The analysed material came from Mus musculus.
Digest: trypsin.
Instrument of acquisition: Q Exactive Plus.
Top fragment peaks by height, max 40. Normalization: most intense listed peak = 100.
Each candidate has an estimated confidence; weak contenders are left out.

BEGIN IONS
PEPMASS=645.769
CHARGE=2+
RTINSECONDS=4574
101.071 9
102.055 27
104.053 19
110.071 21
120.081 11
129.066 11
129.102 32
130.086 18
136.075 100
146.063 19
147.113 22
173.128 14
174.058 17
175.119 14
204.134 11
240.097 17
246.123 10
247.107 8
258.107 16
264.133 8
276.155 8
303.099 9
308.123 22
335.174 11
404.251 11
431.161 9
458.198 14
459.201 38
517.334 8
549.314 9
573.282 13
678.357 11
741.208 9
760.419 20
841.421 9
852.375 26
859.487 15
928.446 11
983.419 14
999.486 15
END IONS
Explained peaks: 104.053 immonium M | 129.102 y1-H2O | 130.086 y1-NH3 | 136.075 immonium Y | 147.113 y1 | 204.134 y2 | 308.123 b3 | 335.174 y3 | 852.375 y8 | 983.419 y9
Candidates, best first:
1. SGYMSDSDLMGK | probable
PTMs: none
Elemental formula: C52H83N13O21S2
Calculated mass: 1289.5268 Da
Matched intensity: 40%
Backbone bonds with an ion: 5 of 11
Source protein: Neuron navigator 1 (Nav1, Q8CH77)
Position in protein: 390-401
Protein's organism: Mus musculus
Order not fixed by the main ion series: S1-Y3, S5-L9